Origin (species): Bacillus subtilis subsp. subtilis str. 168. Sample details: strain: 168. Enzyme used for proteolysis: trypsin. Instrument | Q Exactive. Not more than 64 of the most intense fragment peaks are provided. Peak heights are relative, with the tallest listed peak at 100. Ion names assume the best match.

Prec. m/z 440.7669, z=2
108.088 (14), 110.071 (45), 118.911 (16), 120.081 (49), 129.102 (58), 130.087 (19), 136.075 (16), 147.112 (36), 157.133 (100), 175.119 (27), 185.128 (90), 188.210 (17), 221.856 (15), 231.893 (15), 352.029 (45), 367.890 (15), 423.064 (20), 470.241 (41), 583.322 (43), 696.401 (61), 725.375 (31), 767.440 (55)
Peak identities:
* 110.071 = imm H
* 129.102 = y1-H2O
* 130.087 = y1-NH3
* 147.112 = y1
* 157.133 = a2
* 185.128 = b2
* 583.322 = y5
* 696.401 = y6
* 767.440 = y7
Candidate: IALIAHDK - 99%
Modifications: none
Elemental formula: C40H69N11O11
Cleavages seen: 4 of 7
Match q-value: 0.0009
Protein: Methylglyoxal synthase (mgsA, P42980)
Observed mass: 879.519 Da
Order not shown by the fragments: I4-D7